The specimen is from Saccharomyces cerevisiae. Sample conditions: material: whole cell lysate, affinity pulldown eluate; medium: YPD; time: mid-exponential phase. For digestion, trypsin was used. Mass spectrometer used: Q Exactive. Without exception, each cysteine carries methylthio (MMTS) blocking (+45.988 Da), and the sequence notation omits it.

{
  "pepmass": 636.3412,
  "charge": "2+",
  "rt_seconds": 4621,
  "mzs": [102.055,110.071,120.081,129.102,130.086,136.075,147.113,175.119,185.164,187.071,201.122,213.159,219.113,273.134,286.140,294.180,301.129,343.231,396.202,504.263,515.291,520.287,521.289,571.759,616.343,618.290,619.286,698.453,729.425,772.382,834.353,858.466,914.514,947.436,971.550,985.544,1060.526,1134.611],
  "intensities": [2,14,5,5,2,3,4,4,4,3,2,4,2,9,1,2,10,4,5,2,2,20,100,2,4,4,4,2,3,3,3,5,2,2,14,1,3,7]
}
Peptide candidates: {"HYLEITGPVSR": "99%"}
Modified residues: none
Formula: C57H90N16O17
Calculated mass: 1270.6670 Da
Cleavages seen: 7 of 10
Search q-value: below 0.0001
Neutral mass: 1270.668 Da
Order taken from the database: G7-S10
What each peak is: y9+ = 971.55 | Imm-H = 110.07 | b2+ = 301.13 | a2+ = 273.13 | y10+ = 1134.61 | y8+ = 858.47 | b3-H2O+ = 396.20 | y1+ = 175.12 | y6+ = 616.34 | y7+ = 729.43 | Imm-Y = 136.08 | y5+ = 515.29 | Imm-E = 102.06